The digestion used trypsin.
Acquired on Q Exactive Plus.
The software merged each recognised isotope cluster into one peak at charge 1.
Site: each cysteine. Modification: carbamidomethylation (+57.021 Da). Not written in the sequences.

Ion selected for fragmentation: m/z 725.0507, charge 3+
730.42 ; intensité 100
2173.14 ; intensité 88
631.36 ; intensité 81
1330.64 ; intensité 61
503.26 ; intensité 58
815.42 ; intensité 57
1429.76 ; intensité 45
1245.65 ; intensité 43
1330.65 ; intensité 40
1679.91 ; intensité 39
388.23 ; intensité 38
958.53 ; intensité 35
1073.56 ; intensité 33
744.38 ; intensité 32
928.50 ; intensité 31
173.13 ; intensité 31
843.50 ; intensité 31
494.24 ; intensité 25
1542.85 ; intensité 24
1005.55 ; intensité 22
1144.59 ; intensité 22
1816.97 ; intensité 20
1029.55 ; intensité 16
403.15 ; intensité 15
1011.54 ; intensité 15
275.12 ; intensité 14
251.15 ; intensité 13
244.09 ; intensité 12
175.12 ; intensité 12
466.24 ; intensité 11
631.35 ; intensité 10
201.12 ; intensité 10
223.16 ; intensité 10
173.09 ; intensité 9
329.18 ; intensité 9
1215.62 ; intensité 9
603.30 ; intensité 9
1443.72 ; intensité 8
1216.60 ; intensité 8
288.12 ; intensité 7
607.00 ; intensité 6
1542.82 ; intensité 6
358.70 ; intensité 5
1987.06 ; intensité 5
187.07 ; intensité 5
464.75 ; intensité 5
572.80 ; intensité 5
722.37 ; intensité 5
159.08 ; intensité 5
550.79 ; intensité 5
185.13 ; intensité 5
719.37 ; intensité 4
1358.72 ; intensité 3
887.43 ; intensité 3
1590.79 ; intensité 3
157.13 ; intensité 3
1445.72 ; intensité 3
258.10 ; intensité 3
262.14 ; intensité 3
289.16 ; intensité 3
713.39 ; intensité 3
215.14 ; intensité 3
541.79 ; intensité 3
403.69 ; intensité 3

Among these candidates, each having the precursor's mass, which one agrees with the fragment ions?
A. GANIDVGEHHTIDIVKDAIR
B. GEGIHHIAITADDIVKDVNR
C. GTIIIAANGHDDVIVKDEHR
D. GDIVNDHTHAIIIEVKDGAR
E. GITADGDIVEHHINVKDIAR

B.

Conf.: firm
Peak annotations: internal-IA-CO 157.13 | a(2) 159.08 | internal-TA 173.09 | y(1) 175.12 | internal-IA 185.13 | b(2) 187.07 | internal-IT 215.14 | internal-IH-CO 223.16 | b(3) 244.09 | internal-IH 251.15 | internal-HH 275.12 | internal-TAD 288.12 | y(2) 289.16 | y(3) 388.23 | internal-TADD 403.15 | b(9)++ 464.75 | a(5) 466.24 | b(5) 494.24 | y(4) 503.26 | b(11)-H2O++ 541.79 | b(11)++ 550.79 | y(10)++ 572.80 | y(5) 631.35 | y(6)-NH3 713.39 | precursor-NH3+++ 719.37 | b(14)++ 722.37 | y(6) 730.42 | b(7) 744.38 | b(8) 815.42 | y(7) 843.50 | b(9) 928.50 | y(8) 958.53 | b(10)-H2O 1011.54 | b(10) 1029.55 | y(9) 1073.56 | y(10) 1144.59 | b(12) 1215.62 | y(11) 1245.65 | b(13) 1330.64 | y(12) 1358.72 | y(13) 1429.76 | b(14) 1443.72 | y(14) 1542.85 | y(15) 1679.91 | y(16) 1816.97 | y(18) 1987.06 | precursor 2173.14